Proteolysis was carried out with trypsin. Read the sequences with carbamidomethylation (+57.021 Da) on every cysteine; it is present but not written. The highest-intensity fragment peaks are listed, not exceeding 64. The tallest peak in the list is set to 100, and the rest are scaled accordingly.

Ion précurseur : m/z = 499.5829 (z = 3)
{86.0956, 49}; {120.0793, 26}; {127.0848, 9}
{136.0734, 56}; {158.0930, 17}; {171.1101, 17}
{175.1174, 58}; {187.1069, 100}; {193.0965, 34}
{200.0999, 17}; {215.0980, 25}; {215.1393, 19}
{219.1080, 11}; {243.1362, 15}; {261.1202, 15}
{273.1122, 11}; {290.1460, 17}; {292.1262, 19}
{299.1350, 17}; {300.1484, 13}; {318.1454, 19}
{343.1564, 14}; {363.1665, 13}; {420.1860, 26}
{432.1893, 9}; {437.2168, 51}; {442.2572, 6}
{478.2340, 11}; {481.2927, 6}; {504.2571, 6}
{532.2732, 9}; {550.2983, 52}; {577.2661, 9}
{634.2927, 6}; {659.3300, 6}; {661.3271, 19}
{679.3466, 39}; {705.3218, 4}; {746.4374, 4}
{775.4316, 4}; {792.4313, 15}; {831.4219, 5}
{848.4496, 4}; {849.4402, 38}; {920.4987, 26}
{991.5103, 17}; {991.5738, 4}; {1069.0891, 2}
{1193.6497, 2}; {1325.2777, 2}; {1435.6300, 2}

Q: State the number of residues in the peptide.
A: 14 amino acid residues.

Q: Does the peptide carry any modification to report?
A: No, none.

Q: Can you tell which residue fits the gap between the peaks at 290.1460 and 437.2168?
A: The step is 147.0708; phenylalanine (F) has residue mass 147.0684 and matches it.

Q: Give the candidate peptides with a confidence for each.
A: DVAGYAAGLELFDR
Confidence in the match: 0.99

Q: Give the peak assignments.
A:
m/z 187.1069: a2+
m/z 175.1174: y1+
m/z 136.0734: Imm-Y
m/z 550.2983: y4+
m/z 437.2168: y3+
m/z 86.0956: Imm-L/I
m/z 679.3466: y5+
m/z 849.4402: y7+
m/z 120.0793: Imm-F
m/z 420.1860: y3-NH3+
m/z 920.4987: y8+
m/z 215.0980: b2+
m/z 661.3271: y5-H2O+
m/z 215.1393: internal-LE-CO
m/z 292.1262: internal-AGY
m/z 200.0999: internal-AAG
m/z 290.1460: y2+
m/z 991.5103: y9+
m/z 158.0930: y1-NH3+
m/z 171.1101: internal-VA
m/z 243.1362: internal-LE
m/z 792.4313: y6+
m/z 343.1564: b4+
m/z 363.1665: internal-AGYA
m/z 219.1080: y3++
m/z 273.1122: y2-NH3+
m/z 532.2732: y4-H2O+
m/z 577.2661: b6+
m/z 831.4219: y7-H2O+
m/z 705.3218: b8+

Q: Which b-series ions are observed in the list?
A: b2, b4, b6 and b8.

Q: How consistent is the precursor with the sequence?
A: That is an error of -2.6 ppm, since the calculated m/z is 499.5842.

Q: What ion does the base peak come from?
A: At m/z 187.1069: a2+, corresponding to the first 2 residues (DV), charge 1+, minus CO.

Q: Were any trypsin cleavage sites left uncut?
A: None present.